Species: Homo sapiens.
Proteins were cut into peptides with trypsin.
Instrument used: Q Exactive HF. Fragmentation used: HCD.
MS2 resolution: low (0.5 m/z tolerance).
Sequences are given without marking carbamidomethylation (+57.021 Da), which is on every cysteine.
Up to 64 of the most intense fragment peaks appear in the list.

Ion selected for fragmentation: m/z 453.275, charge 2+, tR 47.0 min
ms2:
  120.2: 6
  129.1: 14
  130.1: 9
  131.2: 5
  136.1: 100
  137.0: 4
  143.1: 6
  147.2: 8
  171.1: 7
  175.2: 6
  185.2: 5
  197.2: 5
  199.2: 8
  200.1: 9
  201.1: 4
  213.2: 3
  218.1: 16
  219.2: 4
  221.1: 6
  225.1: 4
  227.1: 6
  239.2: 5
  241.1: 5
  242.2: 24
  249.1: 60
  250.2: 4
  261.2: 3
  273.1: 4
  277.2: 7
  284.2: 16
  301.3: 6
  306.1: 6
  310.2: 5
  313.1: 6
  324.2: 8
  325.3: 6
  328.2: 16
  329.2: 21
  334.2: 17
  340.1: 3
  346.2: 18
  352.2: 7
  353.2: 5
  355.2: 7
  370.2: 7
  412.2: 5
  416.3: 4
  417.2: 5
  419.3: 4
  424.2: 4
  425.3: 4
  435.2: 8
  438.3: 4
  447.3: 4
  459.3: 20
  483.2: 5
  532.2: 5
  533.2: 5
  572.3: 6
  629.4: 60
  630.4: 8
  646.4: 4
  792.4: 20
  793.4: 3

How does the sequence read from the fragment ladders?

Neutral precursor mass: 904.535 Da, from m/z 453.275 at charge 2+.

Starting from water plus a proton (19.018), the y series reads from the C-terminus:
y1 147.2: +128.2 = K/Q
y2 218.1: +70.9 = A
y3 346.2: +128.1 = K/Q
y4 459.3: +113.1 = L/I
y5 572.3: +113.0 = L/I
y6 629.4: +57.1 = G
y7 792.4: +163.0 = Y
Subtracting the last y ion from MH+: 113.1 = L/I

Stepping through the b ions from the N-terminus, beginning from a proton (1.007):
b2 277.2: +276.2 = perhaps E + F, or E + M(+15.99), or L/I + Y (order unknown)
b3 334.2: +57.0 = G
b4 447.3: +113.1 = L/I

Calculated mass 904.538 Da; matched peptide LYGLLQAK. The masses do not tell L from I or K from Q, so that choice is not read from the ladders.

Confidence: secure
Peaks accounted for: 129.1 y1-H2O; 136.1 imm Y; 147.2 y1; 200.1 y2-H2O; 218.1 y2; 249.1 a2; 277.2 b2; 306.1 a3; 328.2 y3-H2O; 329.2 y3-NH3; 334.2 b3; 346.2 y3; 419.3 a4; 447.3 b4; 459.3 y4; 572.3 y5; 629.4 y6; 630.4 y6+i; 792.4 y7; 793.4 y7+i